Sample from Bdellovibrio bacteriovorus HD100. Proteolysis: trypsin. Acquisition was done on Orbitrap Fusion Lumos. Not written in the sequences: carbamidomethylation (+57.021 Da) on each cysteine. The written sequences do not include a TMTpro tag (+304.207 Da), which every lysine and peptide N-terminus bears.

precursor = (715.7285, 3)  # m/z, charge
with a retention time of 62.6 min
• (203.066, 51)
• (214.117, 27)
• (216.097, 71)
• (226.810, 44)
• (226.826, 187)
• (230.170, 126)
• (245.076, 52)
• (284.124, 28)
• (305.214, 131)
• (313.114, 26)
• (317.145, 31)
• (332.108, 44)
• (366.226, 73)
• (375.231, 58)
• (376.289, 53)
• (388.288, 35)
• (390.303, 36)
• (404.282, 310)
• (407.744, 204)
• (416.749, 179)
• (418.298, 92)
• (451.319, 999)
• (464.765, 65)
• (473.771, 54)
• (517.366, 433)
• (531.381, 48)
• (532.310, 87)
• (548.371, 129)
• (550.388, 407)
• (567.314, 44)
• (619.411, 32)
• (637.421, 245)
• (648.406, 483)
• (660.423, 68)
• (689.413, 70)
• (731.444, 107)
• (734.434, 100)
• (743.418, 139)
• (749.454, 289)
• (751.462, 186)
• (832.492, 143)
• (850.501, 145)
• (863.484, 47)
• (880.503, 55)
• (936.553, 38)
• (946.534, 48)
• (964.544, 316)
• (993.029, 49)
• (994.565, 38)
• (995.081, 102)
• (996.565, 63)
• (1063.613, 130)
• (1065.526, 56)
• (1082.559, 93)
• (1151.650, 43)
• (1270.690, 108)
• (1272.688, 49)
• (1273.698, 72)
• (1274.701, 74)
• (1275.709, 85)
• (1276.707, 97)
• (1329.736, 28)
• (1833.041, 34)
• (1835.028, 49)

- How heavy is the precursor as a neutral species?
  2144.164 Da. Working: subtract the proton mass 1.00728 from the m/z, then multiply by 3.

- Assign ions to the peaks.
  451.319 = y(1), 550.388 = y(2), 637.421 = y(3), 751.462 = y(4), 880.503 = y(5), 1082.559 = y(7), 404.282 = b(1), 517.366 = b(2), 648.406 = b(3), 749.454 = b(4), 850.501 = b(5), 964.544 = b(6), 1063.613 = b(7), 619.411 = y(3)-H2O, 734.434 = y(4)-NH3, 863.484 = y(5)-NH3, 731.444 = b(4)-H2O, 832.492 = b(5)-H2O, 946.534 = b(6)-H2O, 376.289 = a(1), 936.553 = a(6), 203.066 = int. SD, 214.117 = int. NV, 216.097 = int. TN, 245.076 = int. DE, 317.145 = int. TTN, 332.108 = int. SDE, 305.214 = cleaved tag

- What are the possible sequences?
  VIMTTNVSDENSVK (confidence 0.99)

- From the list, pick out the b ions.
  b1, b2, b3, b4, b5, b6 and b7.